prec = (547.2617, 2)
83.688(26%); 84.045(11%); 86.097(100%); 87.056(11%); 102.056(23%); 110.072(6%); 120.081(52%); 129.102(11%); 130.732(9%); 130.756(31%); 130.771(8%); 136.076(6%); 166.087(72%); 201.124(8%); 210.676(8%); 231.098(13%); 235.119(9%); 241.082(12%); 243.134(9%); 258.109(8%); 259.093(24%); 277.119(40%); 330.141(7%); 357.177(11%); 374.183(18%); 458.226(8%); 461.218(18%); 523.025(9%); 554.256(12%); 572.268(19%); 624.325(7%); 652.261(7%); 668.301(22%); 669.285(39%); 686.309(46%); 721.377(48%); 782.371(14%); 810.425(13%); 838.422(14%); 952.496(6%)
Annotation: 166.09 [y(1)] | 258.11 [b(2)] | 357.18 [b(3)] | 458.23 [b(4)] | 572.27 [b(5)] | 686.31 [b(6)] | 277.12 [y(2)-H2O] | 241.08 [b(2)-NH3] | 554.26 [b(5)-H2O] | 668.30 [b(6)-H2O] | 669.29 [b(6)-NH3] | 782.37 [b(7)-NH3] | 201.12 [internal-VT] | 243.13 [internal-LE] | 330.14 [internal-TNN] | 84.05 [imm(E-H2O)] | 86.10 [imm(L/I)] | 87.06 [imm(N)] | 102.06 [imm(E)] | 120.08 [imm(F)]
Assignment: QEVTNNLEF (high, 99%)
PTMs: none; Formula: C47H72N12O18; Theoretical neutral mass: 1092.5088 Da; Precursor mass error: +0.1 ppm; Bonds covered: 6 of 8; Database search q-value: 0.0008; Order not fixed by the main ion series: Q1-E2, L7-E8

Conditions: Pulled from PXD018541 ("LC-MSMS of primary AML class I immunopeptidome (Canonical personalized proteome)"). The sample was prepared from Homo sapiens. Data were acquired on peptides that had not been treated with a protease. The peptides were measured on Q Exactive HF.